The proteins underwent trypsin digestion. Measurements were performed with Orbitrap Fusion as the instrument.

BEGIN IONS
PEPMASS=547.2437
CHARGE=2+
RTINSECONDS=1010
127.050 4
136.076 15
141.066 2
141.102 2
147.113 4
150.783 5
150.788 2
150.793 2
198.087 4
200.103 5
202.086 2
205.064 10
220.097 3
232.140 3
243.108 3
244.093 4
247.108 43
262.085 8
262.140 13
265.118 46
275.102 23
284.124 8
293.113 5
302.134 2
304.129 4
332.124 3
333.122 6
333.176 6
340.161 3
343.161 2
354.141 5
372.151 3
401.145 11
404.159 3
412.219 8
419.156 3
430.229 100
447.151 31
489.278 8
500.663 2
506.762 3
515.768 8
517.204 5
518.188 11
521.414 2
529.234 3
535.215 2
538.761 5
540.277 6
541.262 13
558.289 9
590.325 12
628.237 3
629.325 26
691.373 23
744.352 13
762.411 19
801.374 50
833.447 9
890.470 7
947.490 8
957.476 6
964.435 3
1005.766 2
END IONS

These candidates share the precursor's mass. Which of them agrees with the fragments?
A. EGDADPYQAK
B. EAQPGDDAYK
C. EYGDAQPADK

C: EYGDAQPADK. b and y ions matched: 2 for A, 2 for B and 10 for C.

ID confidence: very high
Ions assigned: 136.076 = imm Y; 147.113 = y1; 200.103 = internal AQ; 244.093 = internal GDA; 262.140 = y2; 265.118 = a2; 275.102 = b2-H2O; 284.124 = internal PAD; 293.113 = b2; 332.124 = b3-H2O; 333.176 = y3; 372.151 = internal GDAQ; 412.219 = y4-H2O; 430.229 = y4; 447.151 = b4-H2O; 518.188 = b5-H2O; 540.277 = y5-H2O; 541.262 = y5-NH3; 558.289 = y5; 629.325 = y6; 744.352 = y7; 801.374 = y8; 964.435 = y9